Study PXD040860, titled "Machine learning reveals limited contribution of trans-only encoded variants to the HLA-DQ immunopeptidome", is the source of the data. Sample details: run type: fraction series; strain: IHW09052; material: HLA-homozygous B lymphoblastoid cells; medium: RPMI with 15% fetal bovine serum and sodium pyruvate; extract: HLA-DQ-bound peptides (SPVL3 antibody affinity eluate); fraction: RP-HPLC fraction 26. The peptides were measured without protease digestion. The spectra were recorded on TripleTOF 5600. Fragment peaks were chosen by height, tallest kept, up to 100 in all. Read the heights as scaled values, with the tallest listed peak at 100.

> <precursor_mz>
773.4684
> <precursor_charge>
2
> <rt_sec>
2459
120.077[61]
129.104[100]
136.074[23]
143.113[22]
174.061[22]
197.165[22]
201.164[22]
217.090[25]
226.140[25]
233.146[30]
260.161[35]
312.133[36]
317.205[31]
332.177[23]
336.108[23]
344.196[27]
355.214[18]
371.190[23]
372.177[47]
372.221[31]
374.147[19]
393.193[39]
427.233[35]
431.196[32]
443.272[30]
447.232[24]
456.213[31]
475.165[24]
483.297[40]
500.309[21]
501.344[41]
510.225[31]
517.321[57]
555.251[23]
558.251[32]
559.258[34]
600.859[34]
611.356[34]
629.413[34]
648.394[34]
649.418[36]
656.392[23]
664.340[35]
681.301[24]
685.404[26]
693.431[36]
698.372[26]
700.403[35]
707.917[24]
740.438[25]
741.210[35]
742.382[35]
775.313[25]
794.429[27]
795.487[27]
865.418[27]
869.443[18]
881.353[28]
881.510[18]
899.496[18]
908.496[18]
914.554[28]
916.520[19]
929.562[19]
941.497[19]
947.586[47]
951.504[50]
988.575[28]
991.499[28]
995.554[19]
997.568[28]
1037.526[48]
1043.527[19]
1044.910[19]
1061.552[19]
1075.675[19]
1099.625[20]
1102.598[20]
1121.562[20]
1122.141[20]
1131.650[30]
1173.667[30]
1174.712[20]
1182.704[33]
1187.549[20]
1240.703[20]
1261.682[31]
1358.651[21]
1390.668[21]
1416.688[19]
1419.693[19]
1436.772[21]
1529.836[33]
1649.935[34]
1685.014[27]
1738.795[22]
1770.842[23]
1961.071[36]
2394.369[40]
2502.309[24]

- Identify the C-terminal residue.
  Leucine or isoleucine [L/I].

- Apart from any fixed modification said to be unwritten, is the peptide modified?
  Yep: cyclisation to pyroglutamate on the N-terminus.

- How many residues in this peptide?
  14 residues in total.

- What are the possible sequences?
    [-17.0265]-QIFVKTLTGKTITL (0.99)

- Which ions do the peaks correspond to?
  233.146 (y2), 344.196 (a3), 372.177 (b3), 600.859 (b11²⁺), 648.394 (b12-H2O²⁺), 700.403 (b6), 707.917 (b13²⁺), 795.487 (b7-H2O), 914.554 (b8), 929.562 (y9-H2O), 947.586 (y9), 1075.675 (y10), 1099.625 (b10), 1174.712 (y11), 1182.704 (b11-H2O)

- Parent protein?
  Ubiquitin-ribosomal protein eL40 fusion protein (UBA52, P62987), residues 2 to 15 (shared; other genes: 3).

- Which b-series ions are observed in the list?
  b3, b6, b8, b10, b11 and b13.

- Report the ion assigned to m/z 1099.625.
  Ion: b10. m/z: 1099.625. Corresponds to the first 10 residues (QIFVKTLTGK), charge 1+.